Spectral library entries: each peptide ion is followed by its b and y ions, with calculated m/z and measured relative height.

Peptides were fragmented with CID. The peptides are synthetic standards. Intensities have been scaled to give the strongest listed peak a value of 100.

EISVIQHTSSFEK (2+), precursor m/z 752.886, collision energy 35
243.134	4	b2
423.224	4	y3
429.234	13	b4
510.256	13	y4
538.772	13	y9++
542.318	4	b5
588.306	22	y10++
597.288	26	y5
631.822	100	y11++
670.377	4	b6
688.364	22	y12++
698.336	43	y6
807.436	13	b7
835.394	78	y7
908.484	9	b8
963.453	74	y8
995.516	4	b9
1076.537	74	y9
1175.605	9	y10
1262.638	26	y11
1358.659	22	b12

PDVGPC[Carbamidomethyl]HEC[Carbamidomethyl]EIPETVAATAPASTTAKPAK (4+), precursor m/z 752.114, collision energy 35
213.087	1	b2
312.155	2	b3
315.203	3	y3
358.719	1	y7++
369.177	1	b4
402.235	2	y8++
443.298	1	y4
446.685	2	b8++
486.280	20	y10++
514.335	2	y5
521.798	4	y11++
526.700	4	b9++
538.961	2	y17+++
571.312	24	y18+++
572.322	13	y12++
591.221	27	b10++
607.841	8	y13++
609.007	3	y19+++
615.382	3	y6
626.260	4	b6
643.359	21	y14++
647.763	37	b11++
652.021	5	y20+++
692.893	5	y15++
696.290	5	b12++
705.365	4	y21+++
716.430	10	y7
743.417	29	y16++
760.811	2	b13++
763.319	1	b7
794.065	2	y23+++
803.462	9	y8
807.938	6	y17++
811.335	8	b14++
847.409	12	y24+++
856.465	100	y18++
860.869	14	b15++
874.499	3	y9
879.760	9	y25+++
892.362	5	b8
896.387	10	b16++
897.751	4	b26+++
898.767	25	y26+++
913.007	6	y19++
930.102	3	b27+++
931.906	31	b17++
953.781	4	b28+++
970.132	7	y28+++
971.552	45	y10
977.528	3	y20++
982.430	5	b18++
1017.948	4	b19++
1042.589	6	y11
1122.065	1	y22++
1143.637	2	y12
1145.509	2	b22++
1181.435	2	b10
1214.674	2	y13
1282.076	1	b25++
1294.519	11	b11

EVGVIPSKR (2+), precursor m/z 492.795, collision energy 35
175.119	18	y1
229.118	6	b2
244.153	2	y4++
286.140	8	b3
300.695	7	y5++
303.214	2	y2
350.229	1	y6++
378.740	63	y7++
385.208	23	b4
390.246	3	y3
428.274	25	y8++
487.299	100	y4
595.345	7	b6
600.383	84	y5
699.451	5	y6
756.473	36	y7
810.472	4	b8

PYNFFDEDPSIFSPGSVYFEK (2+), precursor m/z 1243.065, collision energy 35
375.166	3	b3
423.224	2	y3
522.235	4	b4
586.287	9	y4
637.327	1	y11++
669.303	4	b5
685.356	2	y5
772.388	2	y6
784.330	13	b6
829.409	3	y7
908.917	2	y16++
913.373	7	b7
926.462	48	y8
982.452	2	y17++
1013.494	43	y9
1028.400	59	b8
1113.007	1	y19++
1160.562	42	y10
1194.539	2	y20++
1212.484	4	b10
1273.646	6	y11
1325.568	10	b11
1360.678	4	y12
1457.731	100	y13
1472.637	16	b12
1559.669	14	b13
1572.758	18	y14
1701.801	11	y15
1800.775	1	b16
1816.828	9	y16
1899.844	3	b17
1963.896	4	y17

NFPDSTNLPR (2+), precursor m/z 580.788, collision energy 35
175.119	2	y1
262.119	20	b2
272.172	7	y2
359.171	1	b3
385.256	2	y3
450.233	97	y8++
474.198	3	b4
499.299	2	y4
523.767	6	y9++
561.230	1	b5
600.346	2	y5
687.378	3	y6
802.405	2	y7
889.405	4	b8
899.458	100	y8

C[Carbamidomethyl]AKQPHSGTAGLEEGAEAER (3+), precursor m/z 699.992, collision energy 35
232.075	9	b2
244.618	6	b4++
252.624	1	y4++
304.162	4	y2
316.654	3	y6++
360.170	10	b3
361.674	10	b6++
375.199	21	y3
381.175	4	y7++
405.190	7	b7++
433.701	7	b8++
445.696	3	y8++
484.224	13	b9++
488.229	15	b4
502.238	13	y9++
504.241	24	y4
519.743	54	b10++
530.749	10	y10++
548.254	31	b11++
566.267	10	y11++
575.278	24	y5
585.281	15	b5
604.796	71	b12++
616.791	9	y12++
632.300	99	y6
669.317	82	b13++
688.818	85	y14++
722.340	22	b6
733.838	63	b14++
757.348	13	y15++
761.342	84	y7
762.349	34	b15++
797.868	25	b16++
805.874	49	y16++
809.372	6	b7
862.389	19	b17++
866.394	6	b8
869.903	6	y17++
890.385	100	y8
897.907	7	b18++
933.951	38	y18++
962.429	18	b19++
967.441	9	b9
969.469	4	y19++
1003.469	25	y9
1038.479	6	b10
1060.491	56	y10
1095.500	3	b11
1131.528	21	y11
1208.584	6	b12
1232.575	7	y12
1289.597	13	y13
1376.629	7	y14

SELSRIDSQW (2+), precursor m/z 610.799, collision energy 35
205.097	23	y1
217.082	12	b2
330.166	6	b3
333.156	8	y2
417.198	3	b4
420.188	16	y3
444.725	1	b8++
502.762	21	y8++
508.754	22	b9++
535.215	11	y4
573.299	20	b5
648.299	10	y5
686.383	31	b6
801.410	54	b7
804.400	6	y6
888.442	21	b8
891.432	17	y7
1004.516	17	y8
1016.501	100	b9

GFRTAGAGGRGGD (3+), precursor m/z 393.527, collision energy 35
134.045	2	y1
205.097	1	b2
231.109	3	y5++
248.088	2	y3
259.620	60	y6++
267.145	5	b5++
295.138	35	y7++
323.649	32	y8++
331.174	58	b7++
359.167	4	y9++
359.685	16	b8++
361.198	8	b3
388.196	15	b9++
404.189	2	y4
461.210	24	y5
462.246	10	b4
466.246	7	b10++
487.742	21	y11++
494.757	5	b11++
518.232	100	y6
523.268	9	b12++
533.283	37	b5
561.276	2	y12++
589.269	9	y7
590.305	21	b6
646.290	10	y8
661.342	24	b7

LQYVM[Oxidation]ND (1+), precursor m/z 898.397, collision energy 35
395.123	45	y3
405.213	12	b3
494.192	33	y4
504.282	22	b4
651.317	50	b5
657.255	100	y5
765.360	42	b6
785.313	2	y6

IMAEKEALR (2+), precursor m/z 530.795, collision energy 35
175.119	10	y1
244.645	2	y4++
245.132	17	b2
288.203	3	y2
308.692	7	y5++
316.169	9	b3
359.240	17	y3
373.214	3	y6++
387.197	2	b7++
408.732	70	y7++
443.739	1	b8++
445.212	21	b4
474.253	95	y8++
488.283	39	y4
573.307	2	b5
616.378	39	y5
702.349	7	b6
745.420	27	y6
773.386	4	b7
816.457	100	y7
886.470	10	b8
947.498	6	y8

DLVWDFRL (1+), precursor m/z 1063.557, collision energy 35
435.271	45	y3
514.266	1	b4
550.298	1	y4
629.293	1	b5
736.378	2	y5
776.361	2	b6
835.446	9	y6
932.462	14	b7
948.530	100	y7

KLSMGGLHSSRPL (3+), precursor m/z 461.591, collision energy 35
229.155	6	y2
242.186	3	b2
348.693	25	y6++
385.256	2	y3
405.235	4	y7++
412.726	20	b8++
433.746	4	y8++
456.242	84	b9++
472.288	10	y4
527.777	9	y10++
559.320	47	y5
571.293	93	y11++
574.302	2	b6
577.809	2	b11++
626.335	73	b12++
627.835	100	y12++
687.386	12	b7
696.379	13	y6
923.506	2	y9